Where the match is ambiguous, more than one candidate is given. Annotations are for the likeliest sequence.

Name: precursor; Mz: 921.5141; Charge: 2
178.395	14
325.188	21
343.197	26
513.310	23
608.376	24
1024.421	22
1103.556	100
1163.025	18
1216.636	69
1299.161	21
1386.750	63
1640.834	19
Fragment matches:
1103.56 → y11
1216.64 → y12
1386.75 → y14
343.20 → b4
513.31 → b6
325.19 → b4-18
608.38 → b7-18
Match: VATAIGLLGGDIGEVETVK (fairly confident, 90%)
Elemental formula: C81H140N20O28; Calculated monoisotopic mass: 1841.0146 Da; Mass error: -0.5 ppm; Explained intensity: 78%; Organism: Bacillus subtilis; Precursor neutral mass: 1841.014 Da; Residues the ladder does not order: V1-A4, G9-K19

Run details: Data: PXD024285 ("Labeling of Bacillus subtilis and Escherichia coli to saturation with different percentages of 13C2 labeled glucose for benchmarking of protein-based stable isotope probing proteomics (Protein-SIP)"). Species in the dataset: Escherichia coli and Bacillus subtilis subsp. subtilis 6051-HGW. Sample details: strain: ATCC 6051; material: cells; medium: Bacillus minimal medium with glucose; treatment: glucose-2-13C labeling; dose: 0% 13C2 glucose (natural abundance). Protease: trypsin. Acquired on Q Exactive Plus with HCD.